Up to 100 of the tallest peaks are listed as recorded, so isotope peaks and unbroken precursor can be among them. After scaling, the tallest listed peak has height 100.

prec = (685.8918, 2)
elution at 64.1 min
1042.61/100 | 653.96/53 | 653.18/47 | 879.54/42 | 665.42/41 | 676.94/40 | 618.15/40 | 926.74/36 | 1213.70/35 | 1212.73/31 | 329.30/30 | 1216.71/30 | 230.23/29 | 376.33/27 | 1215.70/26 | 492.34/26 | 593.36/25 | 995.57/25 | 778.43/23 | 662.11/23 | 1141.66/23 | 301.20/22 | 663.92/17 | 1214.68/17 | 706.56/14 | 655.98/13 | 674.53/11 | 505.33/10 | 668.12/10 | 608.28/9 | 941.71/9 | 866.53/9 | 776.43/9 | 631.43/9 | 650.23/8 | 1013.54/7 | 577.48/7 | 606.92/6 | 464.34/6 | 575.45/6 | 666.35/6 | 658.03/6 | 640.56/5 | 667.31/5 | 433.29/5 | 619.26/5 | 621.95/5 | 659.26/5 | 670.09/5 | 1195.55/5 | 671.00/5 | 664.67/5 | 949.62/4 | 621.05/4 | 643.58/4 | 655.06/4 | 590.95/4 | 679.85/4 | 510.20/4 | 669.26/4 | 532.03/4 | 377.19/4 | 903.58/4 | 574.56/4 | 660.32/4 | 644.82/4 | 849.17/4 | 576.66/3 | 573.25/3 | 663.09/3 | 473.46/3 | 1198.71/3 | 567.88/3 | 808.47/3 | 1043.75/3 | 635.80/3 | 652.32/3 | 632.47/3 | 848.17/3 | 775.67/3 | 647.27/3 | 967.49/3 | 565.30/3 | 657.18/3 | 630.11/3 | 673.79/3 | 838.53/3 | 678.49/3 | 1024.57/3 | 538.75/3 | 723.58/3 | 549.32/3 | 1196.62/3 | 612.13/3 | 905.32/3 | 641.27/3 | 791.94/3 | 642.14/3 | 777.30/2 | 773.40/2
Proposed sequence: [TMT6plex]-VYTLC[Carbamidomethyl]EK[TMT6plex] [99%]
Molecular formula: C56[13C]8H105N11[15N]2O17S
Theoretical neutral mass: 1369.7681 Da
Share of listed intensity explained: 40%
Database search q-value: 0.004
Protein: Exosome RNA helicase MTR4 (MTREX, P42285)
Location: 818-824
Neutral mass: 1369.769 Da
Termini: one end was not made by the enzyme
Residues whose order the peaks leave open: none
Ion assignments:
mz,ion
301.20,a1
329.30,b1
376.33,y1
377.19,y1 iso1
464.34,a2
492.34,b2
505.33,y2
575.45,b3-H2O
593.36,b3
665.42,y3
666.35,y3 iso1
676.94,parent-H2O++
678.49,a4
706.56,b4
778.43,y4
838.53,a5
866.53,b5
879.54,y5
995.57,b6
1024.57,y6-H2O
1042.61,y6
1043.75,y6 iso1

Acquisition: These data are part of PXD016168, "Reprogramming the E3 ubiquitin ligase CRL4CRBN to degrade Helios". The sample was sourced from Homo sapiens. Experimental condition: run type: fraction series; strain: Jurkat; material: cells; health: T-cell acute lymphoblastic leukemia cell line; time: 4 hours; tmt channels: vehicle (DMSO) x3, ALV1 1 µM, ALV2 1 µM; fraction: 9. The enzyme used for digestion was trypsin. Spectra were acquired by CID fragmentation; the instrument was Orbitrap Fusion Lumos. Expect fragment mass errors of up to 0.5 m/z.